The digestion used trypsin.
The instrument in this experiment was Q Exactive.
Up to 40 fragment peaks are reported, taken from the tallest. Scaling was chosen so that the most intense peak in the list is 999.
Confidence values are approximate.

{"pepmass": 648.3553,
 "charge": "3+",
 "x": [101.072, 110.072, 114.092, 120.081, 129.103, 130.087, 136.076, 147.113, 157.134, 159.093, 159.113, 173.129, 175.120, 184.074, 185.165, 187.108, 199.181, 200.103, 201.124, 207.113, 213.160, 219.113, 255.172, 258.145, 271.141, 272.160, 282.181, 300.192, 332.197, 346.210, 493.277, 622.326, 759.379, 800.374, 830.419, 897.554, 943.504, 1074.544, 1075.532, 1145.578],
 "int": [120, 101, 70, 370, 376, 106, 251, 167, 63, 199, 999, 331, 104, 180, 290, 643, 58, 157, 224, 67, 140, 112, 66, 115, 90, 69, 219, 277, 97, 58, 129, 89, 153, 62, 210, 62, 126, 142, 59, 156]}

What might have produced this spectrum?
SVIVSLAQAMIAHEFAQK
Conf.: 99%

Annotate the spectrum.
immonium Q at 101.07, immonium H at 110.07, immonium F at 120.08, y1-H2O+ at 129.10, y1-NH3+ at 130.09, y1+ at 147.11, a2+ at 159.11, internal SL-CO at 173.13, internal VI-CO at 185.17, b2+ at 187.11, internal AQ at 200.10, internal SL at 201.12, internal VI at 213.16, internal FA at 219.11, y2-NH3+ at 258.15, internal AQA at 271.14, internal SLA at 272.16, b3-H2O+ at 282.18, b3+ at 300.19, y3+ at 346.21, y4+ at 493.28, y5+ at 622.33, y6+ at 759.38, y7+ at 830.42, y8+ at 943.50, y9+ at 1074.54, y10+ at 1145.58

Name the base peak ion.
The peak at m/z 159.113 comes from a2+, that is, the first 2 residues (SV), charge 1+, minus CO.

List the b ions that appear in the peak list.
b2 and b3.

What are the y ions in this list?
y1, y3, y4, y5, y6, y7, y8, y9 and y10.